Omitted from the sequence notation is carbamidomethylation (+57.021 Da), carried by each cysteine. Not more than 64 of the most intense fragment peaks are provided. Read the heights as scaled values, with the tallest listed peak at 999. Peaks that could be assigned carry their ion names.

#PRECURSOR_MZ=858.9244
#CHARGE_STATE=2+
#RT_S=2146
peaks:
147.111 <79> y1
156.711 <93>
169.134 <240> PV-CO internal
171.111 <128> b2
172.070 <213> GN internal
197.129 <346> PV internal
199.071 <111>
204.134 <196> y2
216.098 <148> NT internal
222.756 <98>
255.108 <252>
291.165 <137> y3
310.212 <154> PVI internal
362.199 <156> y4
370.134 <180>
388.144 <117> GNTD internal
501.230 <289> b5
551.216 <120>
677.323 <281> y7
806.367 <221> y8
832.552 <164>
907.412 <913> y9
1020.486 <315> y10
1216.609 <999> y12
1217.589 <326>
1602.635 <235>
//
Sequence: IGNTDPVITENSNASGK
Assignment confidence: 0.99
Other possibilities: none close
Modified residues: none; Monoisotopic mass: 1715.8326 Da; Error: +1.0 ppm; Intensity explained: 76%; Cleavages seen: 10 of 16; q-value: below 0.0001; Neutral mass: 1715.834 Da; Residues whose order the peaks leave open: I1-G2, N3-D5, P6-V7, N11-N13

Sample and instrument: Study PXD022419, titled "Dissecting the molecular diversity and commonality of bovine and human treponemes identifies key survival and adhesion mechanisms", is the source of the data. The sample: material: cell pellet. Peptides were generated by digestion with trypsin. Data acquired on Q Exactive.